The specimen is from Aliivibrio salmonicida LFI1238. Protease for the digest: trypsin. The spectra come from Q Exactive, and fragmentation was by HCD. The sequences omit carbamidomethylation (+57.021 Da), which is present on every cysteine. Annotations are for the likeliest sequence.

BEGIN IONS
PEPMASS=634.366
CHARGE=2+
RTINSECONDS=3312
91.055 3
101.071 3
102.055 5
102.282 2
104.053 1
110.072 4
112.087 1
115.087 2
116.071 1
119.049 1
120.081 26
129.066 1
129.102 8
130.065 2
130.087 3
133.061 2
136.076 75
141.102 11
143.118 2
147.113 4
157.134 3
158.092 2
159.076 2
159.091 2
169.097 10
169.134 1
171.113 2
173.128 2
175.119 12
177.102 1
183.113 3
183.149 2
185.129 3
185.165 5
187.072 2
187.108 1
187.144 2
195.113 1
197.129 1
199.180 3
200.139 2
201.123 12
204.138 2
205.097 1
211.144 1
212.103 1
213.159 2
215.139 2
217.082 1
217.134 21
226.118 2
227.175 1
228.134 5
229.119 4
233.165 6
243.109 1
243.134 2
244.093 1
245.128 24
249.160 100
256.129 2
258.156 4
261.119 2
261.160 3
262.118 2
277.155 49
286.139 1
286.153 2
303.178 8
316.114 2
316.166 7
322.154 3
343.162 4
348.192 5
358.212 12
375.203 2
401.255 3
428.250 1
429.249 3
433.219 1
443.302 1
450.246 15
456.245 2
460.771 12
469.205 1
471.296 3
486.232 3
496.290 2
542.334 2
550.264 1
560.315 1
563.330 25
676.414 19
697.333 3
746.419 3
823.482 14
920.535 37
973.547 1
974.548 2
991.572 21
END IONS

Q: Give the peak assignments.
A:
| m/z | ion |
|---|---|
| 175.119 | y1 |
| 303.178 | y3 |
| 450.246 | y4 |
| 563.330 | y5 |
| 676.414 | y6 |
| 823.482 | y7 |
| 920.535 | y8 |
| 460.771 | y8(2+) |
| 991.572 | y9 |
| 496.290 | y9(2+) |
| 277.155 | b2 |
| 348.192 | b3 |
| 158.092 | y1-17 |
| 286.153 | y3-17 |
| 433.219 | y4-17 |
| 974.548 | y9-17 |
| 249.160 | a2 |
| 101.071 | GA-28 internal |
| 129.066 | GA internal |
| 141.102 | AP-28 internal |
| 157.134 | IA-28 internal |
| 169.097 | AP internal |
| 177.102 | FG-28 internal |
| 185.129 | IA internal |
| 199.180 | IL-28 internal |
| 205.097 | FG internal |
| 217.134 | PF-28 internal |
| 227.175 | IL internal |
| 233.165 | FI-28 internal |
| 245.128 | PF internal |
| 261.160 | FI internal |
| 316.166 | APF internal |
| 358.212 | PFI internal |
| 429.249 | IAPF internal |
| 471.296 | PFIL internal |
| 112.087 | R-17 immonium |
| 120.081 | F immonium |
| 136.076 | Y immonium |

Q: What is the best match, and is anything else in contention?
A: YIAPFILFGAR
Confidence in the match: high

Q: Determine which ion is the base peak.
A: m/z 249.160 is identified as a2, representing the first 2 residues (YI), charge 1+, minus CO.

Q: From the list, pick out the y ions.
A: y1, y3, y4, y5, y6, y7, y8 and y9.

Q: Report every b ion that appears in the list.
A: b2 and b3.